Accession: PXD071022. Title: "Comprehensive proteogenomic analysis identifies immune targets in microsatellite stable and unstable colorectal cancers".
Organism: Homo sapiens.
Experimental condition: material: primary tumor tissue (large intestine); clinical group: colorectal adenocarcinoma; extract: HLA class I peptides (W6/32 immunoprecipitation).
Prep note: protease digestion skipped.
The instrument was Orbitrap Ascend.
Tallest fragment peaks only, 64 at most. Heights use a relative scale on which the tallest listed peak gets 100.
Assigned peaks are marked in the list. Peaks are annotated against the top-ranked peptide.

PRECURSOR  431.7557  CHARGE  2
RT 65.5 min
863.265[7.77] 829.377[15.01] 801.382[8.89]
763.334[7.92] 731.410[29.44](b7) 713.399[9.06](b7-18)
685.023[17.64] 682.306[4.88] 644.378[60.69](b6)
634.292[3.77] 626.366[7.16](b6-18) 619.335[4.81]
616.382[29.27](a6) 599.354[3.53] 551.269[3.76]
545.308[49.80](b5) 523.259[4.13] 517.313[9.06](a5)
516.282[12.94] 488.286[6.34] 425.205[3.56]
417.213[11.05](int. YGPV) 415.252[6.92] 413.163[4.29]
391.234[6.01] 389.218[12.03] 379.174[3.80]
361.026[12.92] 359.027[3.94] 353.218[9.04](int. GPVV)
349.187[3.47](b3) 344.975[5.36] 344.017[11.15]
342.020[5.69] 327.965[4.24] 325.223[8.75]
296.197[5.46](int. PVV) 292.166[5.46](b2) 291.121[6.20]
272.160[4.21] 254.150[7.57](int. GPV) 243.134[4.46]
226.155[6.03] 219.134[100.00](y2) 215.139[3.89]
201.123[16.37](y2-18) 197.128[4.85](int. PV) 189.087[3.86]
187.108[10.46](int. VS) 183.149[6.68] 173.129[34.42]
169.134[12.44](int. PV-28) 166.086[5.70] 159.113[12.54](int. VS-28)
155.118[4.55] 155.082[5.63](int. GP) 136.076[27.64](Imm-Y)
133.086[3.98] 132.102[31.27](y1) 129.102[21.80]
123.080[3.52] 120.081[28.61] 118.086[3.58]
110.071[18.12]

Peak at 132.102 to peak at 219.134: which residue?
The difference is 87.032, which corresponds to serine (S), residue mass 87.032.

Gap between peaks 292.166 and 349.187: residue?
Subtraction gives 57.021, which matches the residue mass of glycine (G) (57.021).

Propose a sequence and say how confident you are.
KYGPVVSL
Confidence: confident